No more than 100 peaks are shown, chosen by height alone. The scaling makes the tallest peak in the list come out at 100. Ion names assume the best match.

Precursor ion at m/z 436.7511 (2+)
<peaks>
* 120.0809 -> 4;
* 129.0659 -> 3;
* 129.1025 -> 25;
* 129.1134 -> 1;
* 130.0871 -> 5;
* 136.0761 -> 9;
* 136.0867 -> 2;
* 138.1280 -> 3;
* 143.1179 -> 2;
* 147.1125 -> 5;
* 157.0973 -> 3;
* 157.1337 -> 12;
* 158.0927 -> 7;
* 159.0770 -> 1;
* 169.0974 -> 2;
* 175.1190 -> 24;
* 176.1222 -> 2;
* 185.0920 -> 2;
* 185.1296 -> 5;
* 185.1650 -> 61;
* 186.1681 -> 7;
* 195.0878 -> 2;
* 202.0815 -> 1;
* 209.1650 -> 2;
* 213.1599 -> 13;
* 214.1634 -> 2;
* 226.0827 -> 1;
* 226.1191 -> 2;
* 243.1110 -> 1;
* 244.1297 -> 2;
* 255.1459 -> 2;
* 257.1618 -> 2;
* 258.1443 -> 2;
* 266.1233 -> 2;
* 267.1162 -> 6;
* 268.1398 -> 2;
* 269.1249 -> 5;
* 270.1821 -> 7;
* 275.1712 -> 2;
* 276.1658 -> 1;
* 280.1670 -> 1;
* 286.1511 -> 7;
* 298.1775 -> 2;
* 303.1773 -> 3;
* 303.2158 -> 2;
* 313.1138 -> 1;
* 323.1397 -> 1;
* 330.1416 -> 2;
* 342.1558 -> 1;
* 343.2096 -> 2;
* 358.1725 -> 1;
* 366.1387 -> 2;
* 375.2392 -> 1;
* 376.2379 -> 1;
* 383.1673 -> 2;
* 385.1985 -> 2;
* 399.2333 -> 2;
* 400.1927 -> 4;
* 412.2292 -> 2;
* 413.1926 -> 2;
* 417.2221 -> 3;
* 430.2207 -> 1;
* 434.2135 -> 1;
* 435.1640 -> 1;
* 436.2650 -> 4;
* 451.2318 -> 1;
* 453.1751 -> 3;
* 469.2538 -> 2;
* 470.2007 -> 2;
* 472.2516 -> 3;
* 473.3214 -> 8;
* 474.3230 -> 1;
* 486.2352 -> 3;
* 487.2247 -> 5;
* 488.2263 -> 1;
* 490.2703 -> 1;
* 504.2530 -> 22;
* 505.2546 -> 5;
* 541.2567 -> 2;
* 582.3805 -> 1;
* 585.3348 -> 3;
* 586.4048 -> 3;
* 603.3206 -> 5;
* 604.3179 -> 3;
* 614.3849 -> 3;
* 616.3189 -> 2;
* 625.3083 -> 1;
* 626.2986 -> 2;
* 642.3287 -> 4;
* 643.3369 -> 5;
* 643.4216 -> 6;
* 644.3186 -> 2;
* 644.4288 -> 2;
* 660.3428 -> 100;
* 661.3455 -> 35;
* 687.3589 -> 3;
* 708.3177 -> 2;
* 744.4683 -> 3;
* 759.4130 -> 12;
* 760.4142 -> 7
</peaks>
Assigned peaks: 175.12 y1 | 303.18 y2 | 417.22 y3 | 504.25 y4 | 603.32 y5 | 660.34 y6 | 759.41 y7 | 213.16 b2 | 270.18 b3 | 158.09 y1-NH3 | 286.15 y2-NH3 | 400.19 y3-NH3 | 487.22 y4-NH3 | 642.33 y6-H2O | 185.17 a2 | 129.10 int(VG-CO) | 157.10 int(VG) | 202.08 int(SN) | 226.12 int(GVS-H2O) | 243.11 int(NQ) | 244.13 int(GVS) | 330.14 int(SNQ) | 358.17 int(GVSN) | 129.11 Imm-R | 176.12 y1 isotope | 186.17 a2 isotope | 214.16 b2 isotope | 488.23 y4-NH3 isotope | 505.25 y4 isotope | 661.35 y6 isotope | 760.41 y7 isotope
Rank 1: LVGVSNQR
Assignment confidence: confident
Runners-up: -
Mods: none; Chemical formula: C36H65N13O12; Monoisotopic mass: 871.4876 Da; Precursor mass error: +0.1 ppm; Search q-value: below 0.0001; Protein's organism: Proteus mirabilis; Precursor neutral mass: 871.488 Da; Order not fixed by the main ion series: none

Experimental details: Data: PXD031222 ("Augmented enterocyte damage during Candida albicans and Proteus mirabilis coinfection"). Organisms in this study: Candida albicans and Proteus mirabilis HI4320. Digestion of the proteins employed trypsin. Which instrument? Q Exactive HF.